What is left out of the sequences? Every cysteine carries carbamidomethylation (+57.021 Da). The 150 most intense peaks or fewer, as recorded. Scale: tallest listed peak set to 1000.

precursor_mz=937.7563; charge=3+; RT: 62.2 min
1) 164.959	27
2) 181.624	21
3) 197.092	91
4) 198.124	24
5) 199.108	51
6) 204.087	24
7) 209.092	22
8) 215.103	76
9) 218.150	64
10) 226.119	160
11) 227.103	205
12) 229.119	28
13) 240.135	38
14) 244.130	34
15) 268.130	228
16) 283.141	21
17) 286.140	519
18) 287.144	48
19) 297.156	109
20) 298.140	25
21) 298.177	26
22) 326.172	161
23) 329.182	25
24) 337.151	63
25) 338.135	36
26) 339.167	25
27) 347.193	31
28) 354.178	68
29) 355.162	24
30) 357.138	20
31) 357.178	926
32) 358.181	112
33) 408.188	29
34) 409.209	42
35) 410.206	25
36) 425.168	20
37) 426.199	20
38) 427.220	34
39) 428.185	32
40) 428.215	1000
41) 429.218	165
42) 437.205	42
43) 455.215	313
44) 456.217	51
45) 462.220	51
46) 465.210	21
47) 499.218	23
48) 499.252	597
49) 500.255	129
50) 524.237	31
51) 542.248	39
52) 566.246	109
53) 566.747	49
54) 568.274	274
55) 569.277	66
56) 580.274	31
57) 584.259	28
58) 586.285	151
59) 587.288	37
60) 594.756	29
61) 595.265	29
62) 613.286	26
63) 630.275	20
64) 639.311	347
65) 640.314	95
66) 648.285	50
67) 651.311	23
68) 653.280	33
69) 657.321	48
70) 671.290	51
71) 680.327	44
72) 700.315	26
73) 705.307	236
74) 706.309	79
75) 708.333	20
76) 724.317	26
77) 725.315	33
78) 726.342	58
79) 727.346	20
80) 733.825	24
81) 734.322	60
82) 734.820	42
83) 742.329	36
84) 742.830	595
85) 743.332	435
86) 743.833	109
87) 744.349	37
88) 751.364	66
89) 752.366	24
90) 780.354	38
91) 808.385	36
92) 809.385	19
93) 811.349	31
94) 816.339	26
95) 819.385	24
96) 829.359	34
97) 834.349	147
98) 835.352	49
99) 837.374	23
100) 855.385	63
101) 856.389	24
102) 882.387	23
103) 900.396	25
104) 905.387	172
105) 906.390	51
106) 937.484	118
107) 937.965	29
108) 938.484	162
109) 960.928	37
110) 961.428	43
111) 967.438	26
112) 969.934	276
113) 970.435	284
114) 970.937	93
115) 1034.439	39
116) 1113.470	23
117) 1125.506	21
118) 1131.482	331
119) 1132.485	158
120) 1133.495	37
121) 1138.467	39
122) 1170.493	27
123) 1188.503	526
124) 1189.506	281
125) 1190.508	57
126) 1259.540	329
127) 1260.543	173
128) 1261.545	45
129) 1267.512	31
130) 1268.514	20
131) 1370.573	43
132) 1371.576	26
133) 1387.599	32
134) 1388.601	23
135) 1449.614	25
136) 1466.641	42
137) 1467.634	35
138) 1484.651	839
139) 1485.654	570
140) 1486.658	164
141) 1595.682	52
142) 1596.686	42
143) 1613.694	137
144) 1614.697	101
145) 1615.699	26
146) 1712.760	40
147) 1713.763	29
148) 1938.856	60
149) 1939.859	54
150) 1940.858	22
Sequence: [Acetyl]-ATAAAASASEPEVEPQAGPEAEGGEDEAK (99%)
Modified residues: acetylation on the N-terminus; Elemental formula: C115H179N31O51; Explained intensity: 89%; Bond coverage: 23 of 28; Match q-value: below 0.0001; Precursor neutral mass: 2810.247 Da; Order not fixed by the main ion series: A1-T2, P11-E12, P19-E20, G24-E25, A28-K29
Peak assignments: 218.150: y2; 347.193: y3; 462.220: y4; 648.285: y6; 705.307: y7; 834.349: y8; 905.387: y9; 1131.482: y11; 566.246: y11^2; 1188.503: y12; 594.756: y12^2; 1259.540: y13; 630.275: y13^2; 1387.599: y14; 1484.651: y15; 742.830: y15^2; 1613.694: y16; 1712.760: y17; 1938.856: y19; 969.934: y19^2; 215.103: b2; 286.140: b3; 357.178: b4; 428.215: b5; 499.252: b6; 586.285: b7; 657.321: b8; 744.349: b9; 329.182: y3-18; 816.339: y8-18; 1170.493: y12-18; 1370.573: y14-17; 1466.641: y15-18; 733.825: y15-18^2; 734.322: y15-17^2; 1595.682: y16-18; 960.928: y19-18^2; 197.092: b2-18; 268.130: b3-18; 339.167: b4-18; 410.206: b5-18; 568.274: b7-18; 639.311: b8-18; 726.342: b9-18; 855.385: b10-18; 198.124: internal PQ-28; 199.108: internal EP-28; 209.092: internal EP-18; 226.119: internal PQ; 227.103: internal EP; 229.119: internal EV; 244.130: internal TAA; 297.156: internal PQA; 298.140: internal PEA; 326.172: internal PEV; 337.151: internal EPQ-18; 354.178: internal PQAG; 355.162: internal EPQ; 426.199: internal EPQA; 455.215: internal EPEV; 580.274: internal PQAGPE; 680.327: internal PEVEPQ; 287.144: b3 iso1; 358.181: b4 iso1; 429.218: b5 iso1; 456.217: internal EPEV iso1; 500.255: b6 iso1; 566.747: y11^2 iso1; 569.277: b7-18 iso1; 587.288: b7 iso1; 640.314: b8-18 iso1; 706.309: y7 iso1; 727.346: b9-18 iso1; 734.820: y15-17^2 iso1; 743.332: y15^2 iso1; 743.833: y15^2 iso2; 835.352: y8 iso1; 856.389: b10-18 iso1; 906.390: y9 iso1; 961.428: y19-18^2 iso1; 970.435: y19^2 iso1; 970.937: y19^2 iso2; 1132.485: y11 iso1; 1133.495: y11 iso2; 1189.506: y12 iso1; 1190.508: y12 iso2; 1260.543: y13 iso1; 1261.545: y13 iso2; 1371.576: y14-17 iso1; 1388.601: y14 iso1; 1467.634: y15-18 iso1; 1485.654: y15 iso1; 1486.658: y15 iso2; 1596.686: y16-18 iso1; 1614.697: y16 iso1; 1615.699: y16 iso2; 1713.763: y17 iso1; 1939.859: y19 iso1; 1940.858: y19 iso2

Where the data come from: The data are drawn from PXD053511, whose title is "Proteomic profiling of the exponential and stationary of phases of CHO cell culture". This sample is of Cricetulus griseus origin. Recorded for this sample: strain: CHO-K1GS (non-antibody producing); material: cell pellet; medium: CD FortiCHO with 4 mM L-glutamine; treatment: cycloheximide before harvest; dose: 100 µg/ml for 5 min; time: 96 h (exponential phase). Digestion: trypsin. Which instrument and fragmentation? Orbitrap Eclipse and HCD.